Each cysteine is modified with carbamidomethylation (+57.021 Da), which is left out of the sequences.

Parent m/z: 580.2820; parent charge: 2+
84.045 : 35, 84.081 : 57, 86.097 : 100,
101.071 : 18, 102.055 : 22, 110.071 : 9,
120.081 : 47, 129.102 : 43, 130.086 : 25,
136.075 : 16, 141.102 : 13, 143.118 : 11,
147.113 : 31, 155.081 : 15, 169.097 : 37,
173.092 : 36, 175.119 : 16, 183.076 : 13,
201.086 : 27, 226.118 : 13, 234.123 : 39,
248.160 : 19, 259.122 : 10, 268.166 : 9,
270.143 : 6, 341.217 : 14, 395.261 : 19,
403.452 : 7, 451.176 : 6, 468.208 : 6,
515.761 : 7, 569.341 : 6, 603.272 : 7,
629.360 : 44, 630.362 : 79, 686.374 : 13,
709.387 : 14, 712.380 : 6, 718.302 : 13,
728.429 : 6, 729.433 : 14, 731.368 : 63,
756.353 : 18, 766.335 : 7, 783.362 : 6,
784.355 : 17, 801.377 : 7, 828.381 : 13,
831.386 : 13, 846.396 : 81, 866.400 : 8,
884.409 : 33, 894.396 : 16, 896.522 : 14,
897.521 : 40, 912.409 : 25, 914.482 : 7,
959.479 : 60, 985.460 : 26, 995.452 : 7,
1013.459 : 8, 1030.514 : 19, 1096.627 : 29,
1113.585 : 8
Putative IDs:
1. EALDGYLQTK and a sodium ion in place of a proton (+21.982 Da), position not fixed by the fragments (confidence 90%)
Marked peaks: 84.045 [imm. E-H2O], 84.081 [imm. K-NH3], 86.097 [imm. L/I], 101.071 [imm. Q], 102.055 [a_1], 129.102 [y_1-H2O], 130.086 [y_1-NH3], 136.075 [imm. Y], 147.113 [y_1], 173.092 [a_2], 183.076 [b_2-H2O], 201.086 [b_2], 248.160 [y_2], 451.176 [b_4], 515.761 [y_9++], 709.387 [y_6], 756.353 [a_7], 766.335 [b_7-H2O], 784.355 [b_7], 828.381 [y_7-H2O], 846.396 [y_7], 884.409 [a_8], 894.396 [b_8-H2O], 912.409 [b_8], 959.479 [y_8], 985.460 [a_9], 995.452 [b_9-H2O], 1013.459 [b_9], 1030.514 [y_9]

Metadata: Species: Schistosoma mansoni. Experimental condition: material: esophageal fragment of adult worm; time: adult, 45 days after mouse infection. Enzymatic digestion was performed using trypsin. Spectra were acquired on Q Exactive HF.